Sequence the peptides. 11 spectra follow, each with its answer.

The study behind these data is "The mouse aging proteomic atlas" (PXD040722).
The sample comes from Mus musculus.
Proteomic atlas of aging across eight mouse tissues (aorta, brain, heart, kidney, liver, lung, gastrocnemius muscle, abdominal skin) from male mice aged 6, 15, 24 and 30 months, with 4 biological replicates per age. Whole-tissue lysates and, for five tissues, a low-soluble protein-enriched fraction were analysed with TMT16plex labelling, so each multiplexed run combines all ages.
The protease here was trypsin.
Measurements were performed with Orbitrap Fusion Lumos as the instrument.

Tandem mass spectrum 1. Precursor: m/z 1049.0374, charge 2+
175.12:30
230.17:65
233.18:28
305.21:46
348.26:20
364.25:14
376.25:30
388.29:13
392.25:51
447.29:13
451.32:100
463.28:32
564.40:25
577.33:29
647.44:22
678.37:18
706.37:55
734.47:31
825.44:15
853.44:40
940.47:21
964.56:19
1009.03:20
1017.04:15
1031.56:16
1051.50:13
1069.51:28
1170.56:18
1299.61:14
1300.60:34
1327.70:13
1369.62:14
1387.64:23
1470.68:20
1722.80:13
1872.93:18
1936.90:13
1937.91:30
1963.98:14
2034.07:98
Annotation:
y1 +K[+304.2071]	451.32
y2 +L	564.40
b1 +[+304.2071]-S	392.25
b2 +A	463.28
b3 +N	577.33
b4 +E	706.37
b5 +F	853.44
b6 +S	940.47
b7 +E	1069.51
b8 +T	1170.56
b9 +E	1299.61
y3-CH4SO	647.44
y4-CH4SO	734.47
y6-CH4SO	964.56
y9-CH4SO	1327.70
b7-H2O	1051.50
a1	364.25
a4	678.37
a5	825.44
prec-CH4SO(2+)	1017.04
intact tag	305.21
Call: [+304.2071]-SANEFSETESM[+15.9949]LK[+304.2071] 0.99
Share of listed intensity explained: 55%
Protein match: Leukotriene A-4 hydrolase (Lta4h, P24527)

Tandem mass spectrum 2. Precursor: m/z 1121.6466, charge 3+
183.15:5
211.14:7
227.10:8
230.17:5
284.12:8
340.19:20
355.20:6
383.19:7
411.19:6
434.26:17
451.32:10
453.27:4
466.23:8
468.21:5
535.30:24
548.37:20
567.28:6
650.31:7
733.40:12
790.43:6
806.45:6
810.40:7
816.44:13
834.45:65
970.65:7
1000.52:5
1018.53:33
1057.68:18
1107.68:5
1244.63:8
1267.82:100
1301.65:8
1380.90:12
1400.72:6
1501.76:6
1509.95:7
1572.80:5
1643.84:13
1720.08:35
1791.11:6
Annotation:
y1 +K[+304.2071]	451.32
y3 +SK[+304.2071]	970.65
y4 +S	1057.68
y6 +PI	1267.82
y7 +I	1380.90
y8 +E	1509.95
y10 +PL	1720.08
y11 +A	1791.11
b1 +[+304.2071]-E	434.26
b2 +T	535.30
b4 +PT	733.40
b5 +T	834.45
b7 +PS	1018.53
b9 +PE	1244.63
b10 +G	1301.65
b11 +V	1400.72
b12 +T	1501.76
b13 +A	1572.80
b14 +A	1643.84
b5-H2O	816.44
b7-H2O	1000.52
a5	806.45
internal-PL-CO	183.15
internal-PL	211.14
internal-PE	227.10
internal-PEG	284.12
internal-PLE	340.19
internal-TPSP	383.19
internal-PSPE	411.19
internal-PLEI	453.27
internal-PSPEG	468.21
internal-PSPEGV	567.28
Call: [+304.2071]-ETPTTPSPEGVTAAPLEIPISSK[+304.2071]K[+304.2071] 0.99
Share of listed intensity explained: 89%
Protein match: Nascent polypeptide-associated complex subunit alpha, muscle-specific form (Naca, P70670)

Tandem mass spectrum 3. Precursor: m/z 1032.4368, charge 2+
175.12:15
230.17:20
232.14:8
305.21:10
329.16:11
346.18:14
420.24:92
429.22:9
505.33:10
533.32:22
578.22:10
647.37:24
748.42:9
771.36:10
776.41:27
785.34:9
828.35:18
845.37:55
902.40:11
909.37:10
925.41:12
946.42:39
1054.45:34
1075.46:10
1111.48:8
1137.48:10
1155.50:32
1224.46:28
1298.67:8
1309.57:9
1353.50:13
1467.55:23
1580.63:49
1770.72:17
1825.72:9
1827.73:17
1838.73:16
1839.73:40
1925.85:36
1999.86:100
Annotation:
y1 +R	175.12
y2 +G	232.14
y3 +N	346.18
y8	909.37
b1 +[+304.2071]-D	420.24
b2 +I	533.32
b3 +N	647.37
b4 +E	776.41
b5 +C[+45.9877]	925.41
b6 +E	1054.45
b7 +T	1155.50
b9 +PG	1309.57
y3-NH3	329.16
y4-CH4SO	429.22
y5-CH4SO	578.22
y8-CH4SO	845.37
y9-CH4SO	946.42
y10-CH4SO	1075.46
y11-CH4SO	1224.46
y12-CH4SO	1353.50
y13-CH4SO	1467.55
y14-CH4SO	1580.63
b7-H2O	1137.48
a2	505.33
a4	748.42
intact tag	305.21
Call: [+304.2071]-DINEC[+45.9877]ETPGIC[+45.9877]M[+15.9949]NGR 0.90
Protein match: Fibrillin-1 (Fbn1, Q61554)

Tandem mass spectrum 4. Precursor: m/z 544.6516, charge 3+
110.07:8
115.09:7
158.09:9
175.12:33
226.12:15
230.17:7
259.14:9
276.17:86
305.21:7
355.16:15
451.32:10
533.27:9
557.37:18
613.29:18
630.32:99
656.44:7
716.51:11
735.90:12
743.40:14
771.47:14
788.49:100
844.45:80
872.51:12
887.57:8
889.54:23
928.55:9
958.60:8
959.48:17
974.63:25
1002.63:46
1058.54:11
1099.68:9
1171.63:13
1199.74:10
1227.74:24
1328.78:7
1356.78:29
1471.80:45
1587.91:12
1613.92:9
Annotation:
y1 +R	175.12
y2 +T	276.17
y4 +QE	533.27
y5 +P	630.32
y6 +L	743.40
y7 +T	844.45
y8 +D	959.48
y9 +V	1058.54
y10 +L	1171.63
b4	788.49
b5 +T	889.54
b6 +L	1002.63
b7 +P	1099.68
b8 +Q	1227.74
b9 +E	1356.78
y1-NH3	158.09
y2-NH3	259.14
y5-NH3	613.29
b2-NH3	557.37
b3-NH3	656.44
b4-NH3	771.47
b5-NH3	872.51
a6	974.63
a8	1199.74
a9	1328.78
internal-PQ	226.12
internal-PQE	355.16
intact tag	305.21
Call: [+304.2071]-RLVDTLPQETR 0.99
Share of listed intensity explained: 84%
Protein match: Uteroglobin (Scgb1a1, Q06318)

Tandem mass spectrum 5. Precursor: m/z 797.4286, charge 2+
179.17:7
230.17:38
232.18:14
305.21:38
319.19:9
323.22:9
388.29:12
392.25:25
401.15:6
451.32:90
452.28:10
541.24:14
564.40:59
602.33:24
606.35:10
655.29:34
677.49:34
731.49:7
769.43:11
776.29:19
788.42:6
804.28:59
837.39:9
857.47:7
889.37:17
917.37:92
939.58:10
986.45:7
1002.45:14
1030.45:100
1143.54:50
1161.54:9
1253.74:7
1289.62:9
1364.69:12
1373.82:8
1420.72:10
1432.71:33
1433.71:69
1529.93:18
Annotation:
y1 +K[+304.2071]	451.32
y2 +L	564.40
y3 +L	677.49
y5 +C[+45.9877]L	939.58
b1 +[+304.2071]-S	392.25
b2 +C[+45.9877]	541.24
b3 +N	655.29
b4 +C[+45.9877]	804.28
b5 +L	917.37
b6 +L	1030.45
b7 +L	1143.54
a4	776.29
a5	889.37
a6	1002.45
prec-H2O(2+)	788.42
intact tag	305.21
Call: [+304.2071]-SC[+45.9877]NC[+45.9877]LLLK[+304.2071] 0.90
Protein match: Alpha-enolase (Eno1, P17182)

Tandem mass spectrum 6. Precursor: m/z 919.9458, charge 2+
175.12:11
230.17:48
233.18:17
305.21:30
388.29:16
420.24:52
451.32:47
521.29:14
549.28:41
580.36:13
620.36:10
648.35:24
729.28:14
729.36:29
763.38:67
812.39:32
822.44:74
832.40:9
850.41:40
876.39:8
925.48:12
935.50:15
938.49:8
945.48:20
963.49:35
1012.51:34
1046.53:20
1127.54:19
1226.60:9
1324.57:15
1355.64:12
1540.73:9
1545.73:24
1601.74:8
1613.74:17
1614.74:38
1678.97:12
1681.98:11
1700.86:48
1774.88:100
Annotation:
y1 +K[+304.2071]	451.32
y2 +E	580.36
y3 +C[+45.9877]	729.36
y4 +M[+15.9949]	876.39
b1 +[+304.2071]-D	420.24
b2 +E	549.28
b3 +V	648.35
b4 +D	763.38
b5 +S	850.41
b6 +L	963.49
y4-CH4SO	812.39
y5-CH4SO	925.48
y6-CH4SO	1012.51
y7-CH4SO	1127.54
y8-CH4SO	1226.60
y9-CH4SO	1355.64
b5-H2O	832.40
b6-H2O	945.48
b7-CH4SO	1046.53
b9-CH4SO	1324.57
a2	521.29
a3	620.36
a6	935.50
intact tag	305.21
Call: [+304.2071]-DEVDSLM[+15.9949]C[+45.9877]EK[+304.2071] 0.90
Protein match: Serine/threonine-protein kinase N2 (Pkn2, Q8BWW9)

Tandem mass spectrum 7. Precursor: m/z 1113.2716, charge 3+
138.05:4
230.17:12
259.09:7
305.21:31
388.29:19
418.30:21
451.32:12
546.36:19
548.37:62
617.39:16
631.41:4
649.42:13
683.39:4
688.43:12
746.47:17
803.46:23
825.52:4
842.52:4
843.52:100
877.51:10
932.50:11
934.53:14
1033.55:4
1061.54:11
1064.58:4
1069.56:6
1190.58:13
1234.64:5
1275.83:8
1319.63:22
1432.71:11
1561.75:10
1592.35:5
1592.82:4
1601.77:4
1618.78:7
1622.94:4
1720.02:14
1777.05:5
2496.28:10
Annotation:
y1 +K[+304.2071]	451.32
y2 +P	548.37
y3 +T	649.42
y4 +P	746.47
y5 +P	843.52
y6 +K[+304.2071]	1275.83
y10	1720.02
y11 +G	1777.05
b1 +[+304.2071]-L	418.30
b2 +Q	546.36
b3 +A	617.39
b4 +A	688.43
b5 +D	803.46
b6 +E	932.50
b7 +E	1061.54
b8 +E	1190.58
b9 +E	1319.63
b10 +L	1432.71
b11 +E	1561.75
b12 +G	1618.78
y3-H2O	631.41
y5-H2O	825.52
a7	1033.55
internal-EE	259.09
internal-PPSYK[+304.2071]	877.51
intact tag	305.21
Call: [+304.2071]-LQAADEEEELEGPPSYK[+304.2071]PPTPK[+304.2071] 0.99
Share of listed intensity explained: 83%
Protein match: Nectin-2 (Nectin2, P32507)

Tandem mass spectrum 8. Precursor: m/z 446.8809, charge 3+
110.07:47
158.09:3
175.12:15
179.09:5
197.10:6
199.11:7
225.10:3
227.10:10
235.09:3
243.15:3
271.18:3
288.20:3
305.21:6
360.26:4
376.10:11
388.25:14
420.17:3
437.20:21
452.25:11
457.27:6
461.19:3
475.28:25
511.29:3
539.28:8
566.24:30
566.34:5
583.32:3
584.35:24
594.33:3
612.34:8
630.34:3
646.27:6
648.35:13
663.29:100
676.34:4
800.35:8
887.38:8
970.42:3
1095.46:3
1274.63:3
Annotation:
y1 +R	175.12
y2 +I	288.20
y3 +C[+45.9877]	437.20
y4 +E	566.24
y5 +P	663.29
y6 +H	800.35
y7 +S	887.38
b1 +[+304.2071]-M[+15.9949]	452.25
b2 +S	539.28
b3 +H	676.34
y1-NH3	158.09
y2-NH3	271.18
y3-NH3	420.17
y5-NH3	646.27
b2-CH4SO	475.28
b3-CH4SO	612.34
a2	511.29
a3	648.35
internal-SH-CO	197.10
internal-PE-CO	199.11
internal-SH	225.10
internal-PE	227.10
internal-PEC[+45.9877]	376.10
imm. H	110.07
intact tag	305.21
Call: [+304.2071]-M[+15.9949]SHPEC[+45.9877]IR 0.90
Protein match: Inhibitor of carbonic anhydrase (Inhca, Q9DBD0)

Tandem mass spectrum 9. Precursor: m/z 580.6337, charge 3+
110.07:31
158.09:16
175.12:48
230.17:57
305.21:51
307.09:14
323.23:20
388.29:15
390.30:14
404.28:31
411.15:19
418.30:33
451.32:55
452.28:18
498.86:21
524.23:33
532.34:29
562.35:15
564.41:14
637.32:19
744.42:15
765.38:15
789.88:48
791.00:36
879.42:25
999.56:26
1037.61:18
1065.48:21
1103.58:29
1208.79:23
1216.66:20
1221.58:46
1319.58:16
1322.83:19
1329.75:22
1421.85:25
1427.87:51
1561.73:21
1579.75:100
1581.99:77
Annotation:
y1 +R	175.12
y3 +SC[+45.9877]	411.15
y4 +L	524.23
y5 +I	637.32
y6 +Q	765.38
y7 +N	879.42
y9 +GE	1065.48
y10 +R	1221.58
b1 +[+304.2071]-V	404.28
b7	1103.58
b8 +I	1216.66
b9 +L	1329.75
y1-NH3	158.09
y2-NH3	307.09
y11-NH3	1319.58
intact tag	305.21
Call: [+304.2071]-VDRGENQILSC[+45.9877]R 0.90
Protein match: Urea transporter 1 (Slc14a1, Q8VHL0)

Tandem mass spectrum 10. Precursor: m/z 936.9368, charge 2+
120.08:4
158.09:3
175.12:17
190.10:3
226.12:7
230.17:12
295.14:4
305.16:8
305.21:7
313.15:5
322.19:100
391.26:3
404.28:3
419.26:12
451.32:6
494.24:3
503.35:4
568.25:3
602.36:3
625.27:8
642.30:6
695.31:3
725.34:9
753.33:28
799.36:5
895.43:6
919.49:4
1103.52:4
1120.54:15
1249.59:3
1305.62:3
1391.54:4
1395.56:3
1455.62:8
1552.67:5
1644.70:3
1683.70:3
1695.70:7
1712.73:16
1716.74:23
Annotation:
y1 +R	175.12
y2 +F	322.19
y4 +GD	494.24
y6 +SN	695.31
y8 +SL	895.43
y10 +PQ	1120.54
y12 +GQ	1305.62
b1 +[+304.2071]-N	419.26
b2 +C[+45.9877]	568.25
b3 +G	625.27
b4 +Q	753.33
y1-NH3	158.09
y2-NH3	305.16
y10-NH3	1103.52
a1	391.26
a4	725.34
internal-QP	226.12
internal-PQS-H2O	295.14
internal-PQS	313.15
imm. F	120.08
intact tag	305.21
Call: [+304.2071]-NC[+45.9877]GQPQSLSNGDFR 0.90

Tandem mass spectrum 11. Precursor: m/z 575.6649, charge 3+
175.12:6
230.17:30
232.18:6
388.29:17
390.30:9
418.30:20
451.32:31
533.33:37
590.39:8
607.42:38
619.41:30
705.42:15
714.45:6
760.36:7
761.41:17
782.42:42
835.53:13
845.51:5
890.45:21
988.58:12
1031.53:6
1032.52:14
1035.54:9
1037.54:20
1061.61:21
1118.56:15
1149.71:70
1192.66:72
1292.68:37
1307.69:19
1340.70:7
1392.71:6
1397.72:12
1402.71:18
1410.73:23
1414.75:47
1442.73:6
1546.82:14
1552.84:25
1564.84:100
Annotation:
y1 +K[+304.2071]	451.32
y2 +R	607.42
y4 +LD	835.53
y8	1192.66
y9 +D	1307.69
b1 +[+304.2071]-I	418.30
b2 +D	533.33
b5 +GGN	761.41
b6 +E	890.45
b8 +LD	1118.56
y2-NH3	590.39
y3-NH3	705.42
a1	390.30
Call: [+304.2071]-IDGGNELDRK[+304.2071] 0.99
Share of listed intensity explained: 34%
Protein match: Lipopolysaccharide-responsive and beige-like anchor protein (Lrba, Q9ESE1)